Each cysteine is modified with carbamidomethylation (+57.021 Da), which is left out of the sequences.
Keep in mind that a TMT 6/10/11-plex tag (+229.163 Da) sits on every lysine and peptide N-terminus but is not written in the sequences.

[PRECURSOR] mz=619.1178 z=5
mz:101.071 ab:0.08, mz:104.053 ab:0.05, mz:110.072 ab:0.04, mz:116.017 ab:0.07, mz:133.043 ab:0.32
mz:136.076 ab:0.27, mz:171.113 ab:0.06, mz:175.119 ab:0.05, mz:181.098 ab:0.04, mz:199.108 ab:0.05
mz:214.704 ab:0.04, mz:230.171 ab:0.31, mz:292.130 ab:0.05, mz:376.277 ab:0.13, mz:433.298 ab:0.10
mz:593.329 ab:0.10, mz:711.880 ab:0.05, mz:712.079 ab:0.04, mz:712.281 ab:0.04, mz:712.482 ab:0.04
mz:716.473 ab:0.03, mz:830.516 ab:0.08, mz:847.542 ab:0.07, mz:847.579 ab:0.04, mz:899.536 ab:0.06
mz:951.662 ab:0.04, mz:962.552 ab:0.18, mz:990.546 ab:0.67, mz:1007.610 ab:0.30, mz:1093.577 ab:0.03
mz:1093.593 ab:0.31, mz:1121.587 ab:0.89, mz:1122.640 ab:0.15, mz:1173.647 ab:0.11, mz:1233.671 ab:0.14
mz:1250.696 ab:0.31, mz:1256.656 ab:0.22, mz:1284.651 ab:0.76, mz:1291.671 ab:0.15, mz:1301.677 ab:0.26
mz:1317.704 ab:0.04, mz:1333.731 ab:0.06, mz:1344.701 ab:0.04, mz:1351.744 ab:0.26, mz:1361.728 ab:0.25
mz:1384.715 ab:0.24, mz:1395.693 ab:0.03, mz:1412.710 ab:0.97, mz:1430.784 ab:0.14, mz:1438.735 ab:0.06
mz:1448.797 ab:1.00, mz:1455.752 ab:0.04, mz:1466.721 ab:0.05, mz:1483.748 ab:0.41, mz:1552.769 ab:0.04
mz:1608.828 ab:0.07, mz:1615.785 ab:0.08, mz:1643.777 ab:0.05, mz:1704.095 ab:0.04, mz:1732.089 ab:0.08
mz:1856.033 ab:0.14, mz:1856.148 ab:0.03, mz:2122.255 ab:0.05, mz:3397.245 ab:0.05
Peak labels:
| m/z | ion |
|---|---|
| 101.071 | imm(Q) |
| 104.053 | imm(M) |
| 133.043 | imm(C(cam)) |
| 136.076 | imm(Y) |
| 171.113 | int(PT-CO) |
| 181.098 | int(PT-H2O) |
| 199.108 | int(PT) |
| 230.171 | intact tag |
| 292.130 | int(YQ) |
| 376.277 | y1+ |
| 716.473 | b2+ |
| 830.516 | b3+ |
| 847.579 | y3+ |
| 962.552 | a4+ |
| 990.546 | b4+ |
| 1007.610 | y4+ |
| 1093.593 | a5+ |
| 1121.587 | b5+ |
| 1122.640 | y5+ |
| 1233.671 | y6-NH3+ |
| 1250.696 | y6+ |
| 1256.656 | a6+ |
| 1284.651 | b6+ |
| 1333.731 | y7-H2O+ |
| 1351.744 | y7+ |
| 1384.715 | a7+ |
| 1395.693 | b7-NH3+ |
| 1412.710 | b7+ |
| 1430.784 | y8-H2O+ |
| 1448.797 | y8+ |
| 1455.752 | a8+ |
| 1466.721 | b8-NH3+ |
| 1483.748 | b8+ |
| 1608.828 | y9+ |
| 1615.785 | a9+ |
| 1643.777 | b9+ |
Proposed peptide: KENCMYQACPTQDCNKK (0.99)
Mods: only the fixed ones | Formula: C118[13C]16H219N31[15N]4O39S4 | Share of listed intensity explained: 81% | Backbone bonds with an ion: 14 of 16 | Protein match: Replication protein A 70 kDa DNA-binding subunit (RPA1, P27694) | Location: 473-489 | Measured neutral mass: 3090.553 Da | Order taken from the database: K1-E2, N15-K16

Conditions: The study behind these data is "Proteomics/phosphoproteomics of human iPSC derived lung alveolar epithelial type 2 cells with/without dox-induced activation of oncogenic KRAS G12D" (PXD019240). Origin (species): Homo sapiens. Digestion was done with trypsin. For these measurements the instrument was Q Exactive HF-X. The peak lists were processed by MaxQuant, which moves fragments of known charge to their 1+ m/z.